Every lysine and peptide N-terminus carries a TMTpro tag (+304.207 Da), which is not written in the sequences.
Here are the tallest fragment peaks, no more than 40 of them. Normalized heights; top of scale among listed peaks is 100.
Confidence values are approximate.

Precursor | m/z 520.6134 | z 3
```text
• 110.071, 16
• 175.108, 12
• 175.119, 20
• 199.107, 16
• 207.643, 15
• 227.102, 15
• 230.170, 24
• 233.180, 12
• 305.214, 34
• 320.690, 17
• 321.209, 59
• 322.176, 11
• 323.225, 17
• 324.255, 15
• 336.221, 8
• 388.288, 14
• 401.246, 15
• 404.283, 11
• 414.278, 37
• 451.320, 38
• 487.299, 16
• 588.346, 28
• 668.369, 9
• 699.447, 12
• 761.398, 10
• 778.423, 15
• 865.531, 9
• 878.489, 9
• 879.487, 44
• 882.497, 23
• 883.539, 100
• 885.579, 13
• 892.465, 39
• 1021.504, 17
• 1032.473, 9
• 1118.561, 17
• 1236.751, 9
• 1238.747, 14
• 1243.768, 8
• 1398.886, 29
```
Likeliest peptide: HPENW(kyn)TLQAR
Certainty: 90%
Modified residues: oxidation to kynurenine on W5; Monoisotopic mass: 1558.8177 Da; Precursor error: +0.4 ppm; Bond coverage: 7 of 9; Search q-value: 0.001; Precursor neutral mass: 1558.818 Da
Labelled peaks: immonium H 110.071, y_1 175.119, cleaved tag 305.214, a_1 414.278, y_4 487.299, y_5 588.346, b_3 668.369, y_6-NH3 761.398, y_6 778.423, y_7 892.465, y_8 1021.504, y_9 1118.561

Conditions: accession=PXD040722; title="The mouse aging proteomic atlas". The analysed material came from Mus musculus. Experimental condition: strain: C57BL/6J; genotype: wild type; mixed in run: ages 6, 15, 24 and 30 months. Digestion enzyme: trypsin. Mass spectrometer used: Orbitrap Fusion Lumos.